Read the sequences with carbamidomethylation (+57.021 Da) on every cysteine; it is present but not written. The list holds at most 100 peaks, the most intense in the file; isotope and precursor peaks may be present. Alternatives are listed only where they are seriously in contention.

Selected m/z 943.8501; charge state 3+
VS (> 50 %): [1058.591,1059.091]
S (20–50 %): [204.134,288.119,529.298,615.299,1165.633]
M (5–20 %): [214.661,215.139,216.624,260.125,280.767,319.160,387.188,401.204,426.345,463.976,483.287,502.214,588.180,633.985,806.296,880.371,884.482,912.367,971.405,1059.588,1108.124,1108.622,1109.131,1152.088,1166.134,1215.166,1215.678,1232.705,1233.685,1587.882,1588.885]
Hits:
1. TGEIVDVPVGPELLGRVVDALGNPIDGK, probability 0.90
Elemental formula: C125H209N33O41 | Calculated mass: 2828.5284 Da | Matched intensity: 67% | Bond coverage: 10 of 27 | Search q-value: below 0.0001 | From protein: ATP synthase subunit alpha (CTHT_0073120, G0SHR7) | Location: 132-159 | Species: Chaetomium thermophilum | Order taken from the database: T1-E3, P8-D19, A20-N23, G27-K28
Ion assignments: [(204.134, "y2"), (216.624, "y4++"), (260.125, "a3"), (288.119, "b3"), (319.160, "y3"), (401.204, "b4"), (529.298, "y5"), (615.299, "b6"), (884.482, "y9"), (1058.591, "y21++"), (1059.091, "y21++ isotope"), (1059.588, "y21++ 2nd isotope"), (1108.124, "y22++"), (1108.622, "y22++ isotope"), (1109.131, "y22++ 2nd isotope"), (1165.633, "y23++"), (1166.134, "y23++ isotope"), (1215.166, "y24++")]

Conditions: Sample organism: Thermochaetoides thermophila. Recorded for this sample: material: purified mitochondrial complex I. Proteins were proteolysed with trypsin. The instrument was Orbitrap Fusion Lumos, and the fragmentation method was HCD.